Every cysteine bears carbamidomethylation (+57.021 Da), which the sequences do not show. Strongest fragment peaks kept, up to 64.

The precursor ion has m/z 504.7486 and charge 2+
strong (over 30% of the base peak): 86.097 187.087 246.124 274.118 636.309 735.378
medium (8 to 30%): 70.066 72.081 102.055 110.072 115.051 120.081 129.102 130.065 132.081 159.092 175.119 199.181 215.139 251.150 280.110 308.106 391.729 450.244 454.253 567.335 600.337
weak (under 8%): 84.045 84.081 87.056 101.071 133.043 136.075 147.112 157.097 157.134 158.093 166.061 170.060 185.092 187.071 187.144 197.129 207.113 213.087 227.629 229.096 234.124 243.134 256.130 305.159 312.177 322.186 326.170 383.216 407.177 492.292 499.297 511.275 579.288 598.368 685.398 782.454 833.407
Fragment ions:
175.119,y1 +R
322.186,y2 +F
450.244,y3 +Q
579.288,y4 +E
636.309,y5 +G
735.378,y6 +V
274.118,b2 +SW
158.093,y1-NH3
305.159,y2-NH3
246.124,a2
129.102,int(VG-CO)
157.097,int(VG)
187.071,int(GE)
72.081,imm(V)
84.045,imm(E-H2O)
101.071,imm(Q)
102.055,imm(E)
120.081,imm(F)
159.092,imm(W)
Candidate sequences: {"SWVGEQFR": 0.99}
Modifications: none; Calculated mass: 1007.4825 Da; Precursor mass error: +0.2 ppm; Matched intensity: 55%; Protein match: Uncharacterized protein (NEMVEDRAFT_v1g248130, A7SYQ0); Protein positions: 87-94; Protein's organism: Nematostella vectensis; Precursor neutral mass: 1007.483 Da; Stretches of unproven order: S1-W2

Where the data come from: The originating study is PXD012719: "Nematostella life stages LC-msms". Sample origin: Nematostella vectensis. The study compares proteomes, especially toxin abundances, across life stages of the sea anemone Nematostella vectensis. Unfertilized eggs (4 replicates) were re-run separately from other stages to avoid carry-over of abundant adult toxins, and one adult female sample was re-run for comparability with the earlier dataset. Proteolysis was carried out with trypsin. Recorded on Q Exactive. The software merged each recognised isotope cluster into one peak at charge 1.